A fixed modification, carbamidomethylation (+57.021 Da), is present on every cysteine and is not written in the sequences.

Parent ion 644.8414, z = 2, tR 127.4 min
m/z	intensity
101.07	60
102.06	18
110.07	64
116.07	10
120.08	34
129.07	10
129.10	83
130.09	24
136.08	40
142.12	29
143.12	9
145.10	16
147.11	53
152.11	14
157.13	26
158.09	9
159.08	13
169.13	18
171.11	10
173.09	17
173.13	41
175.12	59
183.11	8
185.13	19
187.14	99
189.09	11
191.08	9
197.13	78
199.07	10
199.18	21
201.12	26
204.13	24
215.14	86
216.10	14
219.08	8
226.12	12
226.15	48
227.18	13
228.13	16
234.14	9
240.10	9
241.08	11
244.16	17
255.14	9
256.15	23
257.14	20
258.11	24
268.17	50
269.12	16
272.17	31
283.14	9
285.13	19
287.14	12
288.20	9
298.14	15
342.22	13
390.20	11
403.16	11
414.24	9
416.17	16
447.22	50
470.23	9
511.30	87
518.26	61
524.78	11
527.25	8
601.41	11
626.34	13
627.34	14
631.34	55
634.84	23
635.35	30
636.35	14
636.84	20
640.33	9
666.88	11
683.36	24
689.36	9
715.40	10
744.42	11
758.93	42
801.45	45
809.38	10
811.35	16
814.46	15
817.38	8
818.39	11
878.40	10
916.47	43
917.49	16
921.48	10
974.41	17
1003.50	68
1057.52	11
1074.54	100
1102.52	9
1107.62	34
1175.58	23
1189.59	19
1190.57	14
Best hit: LTASDGLLAGNEK, probability 0.99
Modified residues: none
Calculated mass: 1287.6670 Da
Share of listed intensity explained: 40%
Protein: Keratin, type I cytoskeletal 19 (KRT19, P08727)
Position in protein: 69-81
Taxon: Homo sapiens
Neutral mass: 1287.668 Da
Identified fragments: immonium E at 102.06 | y1-H2O at 129.10 | y1-NH3 at 130.09 | y1 at 147.11 | a2 at 187.14 | b2-H2O at 197.13 | b2 at 215.14 | b3-H2O at 268.17 | y3 at 390.20 | y4 at 447.22 | b5-H2O at 470.23 | y5 at 518.26 | b6-H2O at 527.25 | y6 at 631.34 | b7-H2O at 640.33 | y7 at 744.42 | y8 at 801.45 | y9 at 916.47 | y10 at 1003.50 | y11-NH3 at 1057.52 | y11 at 1074.54 | y12 at 1175.58

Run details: The sample is from Homo sapiens. The sample: material: primary fallopian tube epithelial cells. Frag. method: HCD.